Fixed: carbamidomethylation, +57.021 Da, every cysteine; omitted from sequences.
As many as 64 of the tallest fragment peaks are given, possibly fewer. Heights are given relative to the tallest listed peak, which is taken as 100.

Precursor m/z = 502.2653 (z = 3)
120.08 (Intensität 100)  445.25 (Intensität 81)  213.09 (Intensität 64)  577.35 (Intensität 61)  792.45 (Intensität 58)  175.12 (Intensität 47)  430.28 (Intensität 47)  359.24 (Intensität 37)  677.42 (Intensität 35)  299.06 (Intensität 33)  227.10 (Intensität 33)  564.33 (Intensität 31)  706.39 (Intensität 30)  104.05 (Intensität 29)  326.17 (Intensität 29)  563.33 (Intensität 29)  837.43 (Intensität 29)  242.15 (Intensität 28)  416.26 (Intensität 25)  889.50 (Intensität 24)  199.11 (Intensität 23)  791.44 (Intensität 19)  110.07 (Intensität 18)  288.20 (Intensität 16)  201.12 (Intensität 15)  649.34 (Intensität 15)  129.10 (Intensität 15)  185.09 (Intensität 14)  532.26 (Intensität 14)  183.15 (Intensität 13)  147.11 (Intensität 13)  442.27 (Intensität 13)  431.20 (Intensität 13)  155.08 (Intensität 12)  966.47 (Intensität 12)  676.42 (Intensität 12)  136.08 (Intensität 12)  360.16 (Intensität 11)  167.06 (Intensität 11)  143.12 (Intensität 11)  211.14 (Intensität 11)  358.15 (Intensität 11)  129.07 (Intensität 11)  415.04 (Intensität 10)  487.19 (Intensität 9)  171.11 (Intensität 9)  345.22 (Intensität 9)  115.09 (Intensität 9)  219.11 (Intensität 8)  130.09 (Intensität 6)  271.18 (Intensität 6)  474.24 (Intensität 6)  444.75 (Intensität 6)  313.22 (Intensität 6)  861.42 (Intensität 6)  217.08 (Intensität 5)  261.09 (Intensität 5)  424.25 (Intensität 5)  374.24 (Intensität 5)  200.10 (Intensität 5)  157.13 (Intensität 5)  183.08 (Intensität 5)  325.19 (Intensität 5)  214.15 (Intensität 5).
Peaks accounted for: 175.12 y1 +R, 288.20 y2 +I, 359.24 y3 +A, 430.28 y4 +A, 577.35 y5 +F, 706.39 y6 +E, 837.43 y7 +M, 966.47 y8 +E, 532.26 y9(2+) +P, 129.07 b2 +AG, 242.15 b3 +I, 442.27 b5 +VT, 271.18 y2-17, 424.25 b5-18, 214.15 a3, 358.15 internal-PEM, 487.19 internal-PEME, 104.05 Imm-M, 120.08 Imm-F
Sequences that fit:
1. AGIVTPEMEFAAIR: 0.99
Modified residues: none | Calculated mass: 1503.7755 Da | Error: -1.0 ppm | Matched intensity: 39% | Bonds covered: 11 of 13 | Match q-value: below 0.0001 | Protein match: Phosphomethylpyrimidine synthase (thiC, A1B684) | Residues: 127-140 | Organism: Paracoccus denitrificans | Residues whose order the peaks leave open: A1-G2, V4-T5
Probable second peptide in the scan: LPDLFAAVR, charge 2, m/z 501.29; its peaks: 211.14 b2, 326.17 b3, 416.26 y4, 563.33 y5, 676.42 y6, 791.44 y7

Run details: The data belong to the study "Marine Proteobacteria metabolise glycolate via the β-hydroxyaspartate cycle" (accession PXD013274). Organism of origin: Paracoccus denitrificans PD1222. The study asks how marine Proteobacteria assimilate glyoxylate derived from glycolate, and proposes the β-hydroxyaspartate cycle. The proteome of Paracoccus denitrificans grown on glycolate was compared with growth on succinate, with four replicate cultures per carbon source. Sample conditions: strain: PD1222; material: cells; time: mid-exponential phase; extract: SDS lysate, tryptic peptides (SP3). Proteolysis was carried out with trypsin. Measurements were performed with Q Exactive as the instrument.